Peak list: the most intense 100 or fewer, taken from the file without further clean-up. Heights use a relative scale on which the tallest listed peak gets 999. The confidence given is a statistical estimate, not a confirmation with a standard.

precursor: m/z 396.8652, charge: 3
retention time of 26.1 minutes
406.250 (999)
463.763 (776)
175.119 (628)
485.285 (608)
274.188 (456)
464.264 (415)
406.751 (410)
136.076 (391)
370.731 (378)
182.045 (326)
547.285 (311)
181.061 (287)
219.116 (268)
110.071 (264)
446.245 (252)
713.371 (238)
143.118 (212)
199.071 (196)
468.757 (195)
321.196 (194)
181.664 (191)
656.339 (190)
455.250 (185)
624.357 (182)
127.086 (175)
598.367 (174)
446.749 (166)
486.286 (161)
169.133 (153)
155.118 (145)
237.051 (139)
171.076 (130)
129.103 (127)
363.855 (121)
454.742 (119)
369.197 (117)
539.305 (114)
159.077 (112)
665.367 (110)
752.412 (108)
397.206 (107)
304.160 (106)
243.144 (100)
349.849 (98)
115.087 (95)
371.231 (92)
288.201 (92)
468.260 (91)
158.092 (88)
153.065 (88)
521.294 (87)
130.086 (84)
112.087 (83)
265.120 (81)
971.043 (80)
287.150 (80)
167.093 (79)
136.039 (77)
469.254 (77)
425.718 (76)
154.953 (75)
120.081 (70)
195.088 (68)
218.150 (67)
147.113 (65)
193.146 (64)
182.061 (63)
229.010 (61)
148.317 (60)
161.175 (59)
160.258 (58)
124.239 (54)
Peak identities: 175.119 = y1 +R, 485.285 = y4 +PVN, 243.144 = y4(2+), 321.196 = y5(2+) +R, 370.731 = y6(2+) +V, 406.250 = y7(2+) +A, 463.763 = y8(2+) +D, 158.092 = y1-17, 468.260 = y4-17, 624.357 = y5-17, 455.250 = y8-17(2+), 199.071 = b2-64, 112.087 = R-17 immonium, 371.231 = y6(2+) M+1, 406.751 = y7(2+) M+1, 464.264 = y8(2+) M+1, 486.286 = y4 M+1
Top hit: DM(ox)DAVRPVNR
Est. probability: 99%
Lower-ranked matches: none
Modifications: oxidation on M2
Formula: C47H81N17O17S
Calculated monoisotopic mass: 1187.5717 Da
Explained intensity: 42%
From protein: Putative antitoxin HigA2 (higA2, O53467)
Species: Mycobacterium tuberculosis
Measured neutral mass: 1187.574 Da

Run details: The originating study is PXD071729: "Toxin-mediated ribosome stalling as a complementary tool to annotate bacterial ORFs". Organism(s): Mycobacterium tuberculosis H37Rv. The protease used was trypsin. Acquired on Orbitrap Eclipse.